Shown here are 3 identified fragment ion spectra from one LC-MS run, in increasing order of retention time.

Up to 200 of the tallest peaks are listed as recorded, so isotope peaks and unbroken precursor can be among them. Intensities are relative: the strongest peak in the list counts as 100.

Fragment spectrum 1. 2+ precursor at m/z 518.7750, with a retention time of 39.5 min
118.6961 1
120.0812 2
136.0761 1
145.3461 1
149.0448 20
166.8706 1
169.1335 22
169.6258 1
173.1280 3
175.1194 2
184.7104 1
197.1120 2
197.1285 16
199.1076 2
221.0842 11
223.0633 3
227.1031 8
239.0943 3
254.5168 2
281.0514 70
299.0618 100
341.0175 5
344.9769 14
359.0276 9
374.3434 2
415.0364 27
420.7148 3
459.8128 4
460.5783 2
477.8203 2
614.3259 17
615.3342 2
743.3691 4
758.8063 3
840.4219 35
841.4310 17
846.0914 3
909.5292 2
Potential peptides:
* PVPEGPTSPR (0.90)
Fragment matches:
175.12 → y1
614.33 → y6
743.37 → y7
840.42 → y8
420.71 → y8^2
197.13 → b2
169.13 → a2
615.33 → y6 13C
841.43 → y8 13C

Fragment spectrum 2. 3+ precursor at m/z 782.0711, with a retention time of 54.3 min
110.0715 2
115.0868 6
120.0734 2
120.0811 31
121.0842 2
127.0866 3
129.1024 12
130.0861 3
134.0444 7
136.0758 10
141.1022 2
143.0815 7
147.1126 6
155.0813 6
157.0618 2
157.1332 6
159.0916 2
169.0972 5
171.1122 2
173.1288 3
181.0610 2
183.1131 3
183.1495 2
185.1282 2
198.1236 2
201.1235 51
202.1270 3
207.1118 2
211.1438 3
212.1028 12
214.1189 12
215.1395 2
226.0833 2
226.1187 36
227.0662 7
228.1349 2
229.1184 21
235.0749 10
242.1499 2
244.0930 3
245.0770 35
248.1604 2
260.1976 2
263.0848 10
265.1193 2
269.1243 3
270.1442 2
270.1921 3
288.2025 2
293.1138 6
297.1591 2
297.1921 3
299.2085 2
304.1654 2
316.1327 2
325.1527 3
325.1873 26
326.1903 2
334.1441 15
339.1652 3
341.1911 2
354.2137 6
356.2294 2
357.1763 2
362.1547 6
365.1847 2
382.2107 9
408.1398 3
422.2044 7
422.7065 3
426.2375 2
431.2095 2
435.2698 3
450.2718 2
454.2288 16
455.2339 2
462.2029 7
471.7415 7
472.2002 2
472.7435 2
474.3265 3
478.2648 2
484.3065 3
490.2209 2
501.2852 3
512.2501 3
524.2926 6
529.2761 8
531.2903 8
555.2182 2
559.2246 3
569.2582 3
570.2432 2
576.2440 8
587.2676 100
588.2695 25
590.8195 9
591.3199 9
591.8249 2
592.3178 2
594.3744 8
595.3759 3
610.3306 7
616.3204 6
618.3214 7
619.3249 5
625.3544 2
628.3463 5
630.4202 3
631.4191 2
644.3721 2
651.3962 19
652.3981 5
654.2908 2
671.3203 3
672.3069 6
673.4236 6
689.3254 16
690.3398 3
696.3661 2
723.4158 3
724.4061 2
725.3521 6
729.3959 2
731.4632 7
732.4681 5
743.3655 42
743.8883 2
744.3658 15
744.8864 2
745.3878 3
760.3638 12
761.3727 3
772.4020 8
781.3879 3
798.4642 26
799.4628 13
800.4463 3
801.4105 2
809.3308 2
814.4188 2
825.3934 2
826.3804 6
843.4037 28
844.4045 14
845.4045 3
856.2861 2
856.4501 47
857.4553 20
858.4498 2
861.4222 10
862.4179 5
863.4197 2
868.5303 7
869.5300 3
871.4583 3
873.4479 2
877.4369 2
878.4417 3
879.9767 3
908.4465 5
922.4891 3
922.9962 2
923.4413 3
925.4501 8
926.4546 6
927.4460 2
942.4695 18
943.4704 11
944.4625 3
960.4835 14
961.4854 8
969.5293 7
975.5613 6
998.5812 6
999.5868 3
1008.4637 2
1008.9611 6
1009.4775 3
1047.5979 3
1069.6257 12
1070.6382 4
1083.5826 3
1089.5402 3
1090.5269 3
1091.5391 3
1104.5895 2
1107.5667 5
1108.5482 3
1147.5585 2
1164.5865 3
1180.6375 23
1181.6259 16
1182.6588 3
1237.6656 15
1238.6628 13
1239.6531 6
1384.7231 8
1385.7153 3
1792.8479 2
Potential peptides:
* M[+15.9949]SVQNLATVFGPNILRPQVED (0.99)
Fragment matches:
134.04 → y1
263.08 → y2
362.15 → y3
490.22 → y4
587.27 → y5
743.37 → y6
856.45 → y7
969.53 → y8
1083.58 → y9
1180.64 → y10
590.82 → y10^2
1237.67 → y11
1384.72 → y12
235.07 → b2
334.14 → b3
462.20 → b4
576.24 → b5
689.33 → b6
760.36 → b7
861.42 → b8
960.48 → b9
1107.57 → b10
1164.59 → b11
245.08 → y2-H2O
472.20 → y4-H2O
569.26 → y5-H2O
570.24 → y5-NH3
725.35 → y6-H2O
610.33 → y11-H2O^2
270.14 → b3-CH4SO
316.13 → b3-H2O
512.25 → b5-CH4SO
559.22 → b5-NH3
671.32 → b6-H2O
672.31 → b6-NH3
696.37 → b7-CH4SO
843.40 → b8-H2O
942.47 → b9-H2O
1089.54 → b10-H2O
1090.53 → b10-NH3
1147.56 → b11-NH3
127.09 → internal GP-CO
155.08 → internal GP
157.13 → internal LA-CO
173.13 → internal TV-CO
183.11 → internal TV-H2O
185.13 → internal LA
198.12 → internal PQ-CO
201.12 → internal TV
212.10 → internal PN
226.12 → internal PQ
228.13 → internal VQ
229.12 → internal VE
269.12 → internal GPN
270.19 → internal LR
304.17 → internal VFG
325.19 → internal PNI
339.17 → internal QVE-H2O
357.18 → internal QVE
382.21 → internal GPNI
454.23 → internal PQVE
594.37 → internal PNILR
120.08 → Imm-F
121.08 → Imm-F 13C
202.13 → internal TV 13C
326.19 → internal PNI 13C
455.23 → internal PQVE 13C
588.27 → y5 13C
591.32 → y10^2 13C
591.82 → y10^2 13C2
595.38 → internal PNILR 13C
744.37 → y6 13C
761.37 → b7 13C
844.40 → b8-H2O 13C
845.40 → b8-H2O 13C2
857.46 → y7 13C
862.42 → b8 13C
863.42 → b8 13C2
943.47 → b9-H2O 13C
961.49 → b9 13C
1091.54 → b10-NH3 13C
1238.66 → y11 13C
1385.72 → y12 13C

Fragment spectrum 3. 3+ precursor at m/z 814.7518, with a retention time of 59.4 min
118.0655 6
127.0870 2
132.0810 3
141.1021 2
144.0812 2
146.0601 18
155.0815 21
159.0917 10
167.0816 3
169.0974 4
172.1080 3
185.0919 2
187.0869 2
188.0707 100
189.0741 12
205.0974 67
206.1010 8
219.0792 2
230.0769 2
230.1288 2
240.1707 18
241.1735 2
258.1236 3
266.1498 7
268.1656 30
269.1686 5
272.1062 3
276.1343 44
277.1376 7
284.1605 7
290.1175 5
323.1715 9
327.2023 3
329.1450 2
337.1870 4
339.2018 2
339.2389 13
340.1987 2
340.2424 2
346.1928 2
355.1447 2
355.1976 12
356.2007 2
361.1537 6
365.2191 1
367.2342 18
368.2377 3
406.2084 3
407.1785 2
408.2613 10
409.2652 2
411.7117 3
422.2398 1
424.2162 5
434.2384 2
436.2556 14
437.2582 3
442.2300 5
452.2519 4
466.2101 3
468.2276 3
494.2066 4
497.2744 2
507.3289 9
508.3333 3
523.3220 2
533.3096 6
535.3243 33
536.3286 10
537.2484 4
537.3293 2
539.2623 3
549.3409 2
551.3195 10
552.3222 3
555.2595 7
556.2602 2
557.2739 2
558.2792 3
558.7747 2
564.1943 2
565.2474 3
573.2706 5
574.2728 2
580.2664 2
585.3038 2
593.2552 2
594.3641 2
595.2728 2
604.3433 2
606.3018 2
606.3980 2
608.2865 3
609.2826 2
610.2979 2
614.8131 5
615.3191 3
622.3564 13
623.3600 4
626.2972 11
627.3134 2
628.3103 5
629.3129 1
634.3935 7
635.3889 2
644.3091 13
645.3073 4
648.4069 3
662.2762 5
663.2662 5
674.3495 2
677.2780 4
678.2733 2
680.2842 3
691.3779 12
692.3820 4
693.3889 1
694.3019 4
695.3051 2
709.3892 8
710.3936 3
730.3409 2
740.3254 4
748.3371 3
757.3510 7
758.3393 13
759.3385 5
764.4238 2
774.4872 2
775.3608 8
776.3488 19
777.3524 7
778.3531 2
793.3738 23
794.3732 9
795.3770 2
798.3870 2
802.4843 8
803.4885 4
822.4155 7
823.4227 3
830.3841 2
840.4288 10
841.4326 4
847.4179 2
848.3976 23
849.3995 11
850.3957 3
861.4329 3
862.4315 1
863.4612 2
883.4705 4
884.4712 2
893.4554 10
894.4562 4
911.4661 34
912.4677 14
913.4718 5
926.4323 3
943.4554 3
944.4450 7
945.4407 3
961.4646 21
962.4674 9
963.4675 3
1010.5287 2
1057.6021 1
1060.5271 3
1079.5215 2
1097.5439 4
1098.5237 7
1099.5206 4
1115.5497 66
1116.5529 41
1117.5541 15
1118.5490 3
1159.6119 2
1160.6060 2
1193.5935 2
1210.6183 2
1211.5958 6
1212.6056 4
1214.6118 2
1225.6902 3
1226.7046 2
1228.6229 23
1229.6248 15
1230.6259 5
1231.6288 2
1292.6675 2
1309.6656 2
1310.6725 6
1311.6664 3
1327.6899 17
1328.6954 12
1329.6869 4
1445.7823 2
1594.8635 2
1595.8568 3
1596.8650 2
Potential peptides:
* LSTYDNVPAPGLVPGIPSVASMAW (0.90)
Fragment matches:
205.10 → y1
276.13 → y2
407.18 → y3
494.21 → y4
565.25 → y5
848.40 → y8
580.27 → b5
694.30 → b6
793.37 → b7
961.46 → b9
1228.62 → b12
1327.69 → b13
1594.86 → b16
187.09 → y1-H2O
258.12 → y2-H2O
830.38 → y8-H2O
284.16 → b3-H2O
677.28 → b6-NH3
775.36 → b7-H2O
776.35 → b7-NH3
943.46 → b9-H2O
944.45 → b9-NH3
1210.62 → b12-H2O
1211.60 → b12-NH3
1310.67 → b13-NH3
266.15 → internal PAP
268.17 → internal VPA
272.11 → internal ASM-H2O
290.12 → internal ASM
323.17 → internal PAPG
329.15 → internal DNV
339.20 → internal APGL
355.20 → internal GIPS
361.15 → internal ASMA
365.22 → internal VPAP
367.23 → internal PGLV
436.26 → internal PAPGL
442.23 → internal PSVAS
452.25 → internal PGIPS
535.32 → internal PAPGLV
551.32 → internal PGIPSV
573.27 → internal PSVASM
159.09 → Imm-W
206.10 → y1 13C
269.17 → internal VPA 13C
277.14 → y2 13C
356.20 → internal GIPS 13C
368.24 → internal PGLV 13C
437.26 → internal PAPGL 13C
536.33 → internal PAPGLV 13C
537.33 → internal PAPGLV 13C2
552.32 → internal PGIPSV 13C
574.27 → internal PSVASM 13C
695.31 → b6 13C
777.35 → b7-NH3 13C
778.35 → b7-NH3 13C2
794.37 → b7 13C
795.38 → b7 13C2
849.40 → y8 13C
850.40 → y8 13C2
945.44 → b9-NH3 13C
962.47 → b9 13C
963.47 → b9 13C2
1212.61 → b12-NH3 13C
1229.62 → b12 13C
1230.63 → b12 13C2
1231.63 → b12 13C3
1311.67 → b13-NH3 13C
1328.70 → b13 13C
1595.86 → b16 13C
1596.87 → b16 13C2

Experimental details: Species sampled: Homo sapiens. Tandem mass spectra were obtained by HCD.